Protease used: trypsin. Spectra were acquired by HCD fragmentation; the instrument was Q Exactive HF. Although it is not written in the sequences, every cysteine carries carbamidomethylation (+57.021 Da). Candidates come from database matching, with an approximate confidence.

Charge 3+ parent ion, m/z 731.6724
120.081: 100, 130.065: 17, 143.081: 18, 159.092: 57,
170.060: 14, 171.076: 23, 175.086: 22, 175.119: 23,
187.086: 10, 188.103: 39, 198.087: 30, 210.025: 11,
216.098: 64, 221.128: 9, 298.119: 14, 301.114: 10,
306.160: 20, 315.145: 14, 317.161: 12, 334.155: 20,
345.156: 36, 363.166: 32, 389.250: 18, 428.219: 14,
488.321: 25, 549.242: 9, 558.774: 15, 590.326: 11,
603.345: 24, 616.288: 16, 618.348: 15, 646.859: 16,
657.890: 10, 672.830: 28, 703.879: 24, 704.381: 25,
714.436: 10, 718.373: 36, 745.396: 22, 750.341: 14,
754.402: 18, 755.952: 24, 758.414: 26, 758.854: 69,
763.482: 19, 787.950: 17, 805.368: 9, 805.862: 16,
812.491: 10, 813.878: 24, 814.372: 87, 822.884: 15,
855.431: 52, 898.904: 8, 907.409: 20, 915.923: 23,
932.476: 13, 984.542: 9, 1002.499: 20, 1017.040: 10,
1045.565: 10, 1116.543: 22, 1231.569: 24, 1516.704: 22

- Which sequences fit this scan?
  NTFWQGDIDNFHDDVTLR 99%

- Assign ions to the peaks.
  175.12 y1
389.25 y3
488.32 y4
603.35 y5
718.37 y6
855.43 y7
428.22 y7++
1002.50 y8
1116.54 y9
558.77 y9++
1231.57 y10
616.29 y10++
672.83 y11++
1516.70 y13
758.85 y13++
822.88 y14++
915.92 y15++
216.10 b2
363.17 b3
549.24 b4
750.34 y13-NH3++
813.88 y14-H2O++
814.37 y14-NH3++
907.41 y15-NH3++
198.09 b2-H2O
345.16 b3-H2O
188.10 a2
301.11 int QGD
306.16 int FW-CO
315.15 int WQ
334.16 int FW
120.08 imm(F)
159.09 imm(W)

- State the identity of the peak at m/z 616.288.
  What appears at m/z 616.288 is y10++, namely the last 10 residues (DNFHDDVTLR), charge 2+.